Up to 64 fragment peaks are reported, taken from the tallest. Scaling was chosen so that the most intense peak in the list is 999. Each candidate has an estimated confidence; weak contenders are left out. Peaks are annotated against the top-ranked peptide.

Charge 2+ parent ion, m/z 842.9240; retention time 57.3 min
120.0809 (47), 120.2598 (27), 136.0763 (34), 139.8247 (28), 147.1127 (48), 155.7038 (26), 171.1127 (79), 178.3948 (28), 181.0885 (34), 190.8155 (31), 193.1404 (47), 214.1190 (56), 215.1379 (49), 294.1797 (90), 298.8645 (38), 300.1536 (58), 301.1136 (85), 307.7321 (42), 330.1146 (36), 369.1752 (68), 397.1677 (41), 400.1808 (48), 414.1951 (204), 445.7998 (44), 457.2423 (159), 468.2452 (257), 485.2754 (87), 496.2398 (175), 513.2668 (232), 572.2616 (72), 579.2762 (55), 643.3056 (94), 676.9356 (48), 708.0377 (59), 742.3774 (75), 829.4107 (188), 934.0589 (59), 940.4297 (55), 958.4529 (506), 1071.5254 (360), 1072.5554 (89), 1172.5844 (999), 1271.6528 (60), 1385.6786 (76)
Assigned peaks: {"147.1127": "y1", "294.1797": "y2", "457.2423": "y3", "572.2616": "y4", "643.3056": "y5", "742.3774": "y6", "829.4107": "y7", "958.4529": "y8", "1071.5254": "y9", "1172.5844": "y10", "1271.6528": "y11", "1385.6786": "y12", "171.1127": "b2", "300.1536": "b3", "414.1951": "b4", "513.2668": "b5", "940.4297": "y8-H2O", "397.1677": "b4-NH3", "496.2398": "b5-NH3", "214.1190": "int(NV)", "215.1379": "int(TI)", "301.1136": "int(GEN)", "400.1808": "int(GENV)", "120.0809": "immonium F", "136.0763": "immonium Y"}
Match: LGENVTIESVADYFK
Match confidence: secure
Next best: none close
Modifications: none; Formula: C76H117N17O26; Monoisotopic mass: 1683.8356 Da; Precursor error: -1.3 ppm; Intensity explained: 78%; Bond coverage: 13 of 14; Source protein: RNA-binding protein FUS (FUS, P35637); Residues: 292-306; Precursor neutral mass: 1683.833 Da; Residues the ladder does not order: L1-G2

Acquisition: Sample origin: Homo sapiens. Fragment ions were generated by HCD.